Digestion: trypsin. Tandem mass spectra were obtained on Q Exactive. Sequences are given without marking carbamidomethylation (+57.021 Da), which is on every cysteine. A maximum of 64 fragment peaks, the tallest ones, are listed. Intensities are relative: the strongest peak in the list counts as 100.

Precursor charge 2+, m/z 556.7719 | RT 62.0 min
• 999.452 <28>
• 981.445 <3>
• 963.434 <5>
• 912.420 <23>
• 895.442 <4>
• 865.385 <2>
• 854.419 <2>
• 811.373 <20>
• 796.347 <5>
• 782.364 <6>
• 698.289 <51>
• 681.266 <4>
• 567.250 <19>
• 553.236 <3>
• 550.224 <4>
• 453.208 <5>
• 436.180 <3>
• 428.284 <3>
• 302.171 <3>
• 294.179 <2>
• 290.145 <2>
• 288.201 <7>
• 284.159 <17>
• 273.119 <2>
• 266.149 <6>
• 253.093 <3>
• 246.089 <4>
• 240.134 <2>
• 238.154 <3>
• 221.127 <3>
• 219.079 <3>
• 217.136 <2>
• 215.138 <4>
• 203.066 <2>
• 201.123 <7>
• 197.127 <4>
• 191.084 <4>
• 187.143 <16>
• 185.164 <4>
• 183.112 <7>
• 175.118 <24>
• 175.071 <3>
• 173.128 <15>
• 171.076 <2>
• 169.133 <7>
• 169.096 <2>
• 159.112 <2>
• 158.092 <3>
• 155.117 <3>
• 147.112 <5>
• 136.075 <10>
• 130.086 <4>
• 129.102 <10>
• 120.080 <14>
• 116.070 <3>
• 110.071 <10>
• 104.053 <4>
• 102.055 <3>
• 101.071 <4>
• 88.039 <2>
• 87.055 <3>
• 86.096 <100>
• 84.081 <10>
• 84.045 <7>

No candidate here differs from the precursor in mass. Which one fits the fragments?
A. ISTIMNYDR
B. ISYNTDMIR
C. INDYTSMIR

Best fit: A
Matched b and y ions: 10 for A, 5 for B and 3 for C.

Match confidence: 99%
Fragment assignments: 86.096 L/I immonium | 87.055 N immonium | 88.039 D immonium | 104.053 M immonium | 136.075 Y immonium | 158.092 y1-NH3 | 173.128 a2 | 175.118 y1 | 183.112 b2-H2O | 187.143 TI-CO internal | 197.127 TI-H2O internal | 201.123 b2 | 215.138 TI internal | 246.089 MN internal | 273.119 y2-NH3 | 284.159 b3-H2O | 290.145 y2 | 302.171 b3 | 436.180 y3-NH3 | 453.208 y3 | 550.224 y4-NH3 | 567.250 y4 | 681.266 y5-NH3 | 698.289 y5 | 811.373 y6 | 912.420 y7 | 981.445 y8-H2O | 999.452 y8